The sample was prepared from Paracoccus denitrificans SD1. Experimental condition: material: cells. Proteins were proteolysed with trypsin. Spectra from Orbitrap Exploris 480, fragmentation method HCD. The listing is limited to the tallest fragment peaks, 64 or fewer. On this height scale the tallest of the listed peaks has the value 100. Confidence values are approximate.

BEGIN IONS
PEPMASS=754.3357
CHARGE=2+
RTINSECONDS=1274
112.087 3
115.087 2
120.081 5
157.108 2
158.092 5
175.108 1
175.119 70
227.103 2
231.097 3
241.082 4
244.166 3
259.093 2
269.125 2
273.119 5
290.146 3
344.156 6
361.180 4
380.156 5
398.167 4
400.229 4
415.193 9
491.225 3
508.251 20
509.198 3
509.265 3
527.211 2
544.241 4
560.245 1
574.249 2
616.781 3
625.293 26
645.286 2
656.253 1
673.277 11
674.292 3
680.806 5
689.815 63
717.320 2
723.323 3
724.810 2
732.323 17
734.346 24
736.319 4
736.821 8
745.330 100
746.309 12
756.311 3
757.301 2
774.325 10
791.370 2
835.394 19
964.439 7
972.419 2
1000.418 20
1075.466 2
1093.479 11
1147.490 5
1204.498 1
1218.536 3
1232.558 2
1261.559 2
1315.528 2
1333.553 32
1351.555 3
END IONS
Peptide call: EEREETPEFADR 99%
Formula: C62H94N18O26; Theoretical neutral mass: 1506.6587 Da; Mass error: -1.2 ppm; Explained intensity: 85%; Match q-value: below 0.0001; Protein: Small ribosomal subunit protein uS5 (rpsE, A1B044); Residues: 12-23; Precursor neutral mass: 1506.657 Da
Ion assignments:
immonium R-NH3: 112.09
immonium F: 120.08
y1-H2O: 157.11
y1-NH3: 158.09
y1: 175.12
int PE: 227.10
a2: 231.10
b2-H2O: 241.08
b2: 259.09
y2-NH3: 273.12
y2: 290.15
y3-NH3: 344.16
y3: 361.18
b3-NH3: 398.17
b3: 415.19
y4-NH3: 491.23
y4: 508.25
b4-NH3: 527.21
b4: 544.24
b9++: 574.25
y10-NH3++: 616.78
y10++: 625.29
a5: 645.29
b5-NH3: 656.25
b5: 673.28
y11-H2O++: 680.81
y11++: 689.82
y6-NH3: 717.32
y6: 734.35
precursor-H2O++: 745.33
b6-H2O: 756.31
b6-NH3: 757.30
b6: 774.33
y7: 835.39
y8: 964.44
b8: 1000.42
y9-H2O: 1075.47
y9: 1093.48
b9: 1147.49
b10: 1218.54
y10-NH3: 1232.56
b11: 1333.55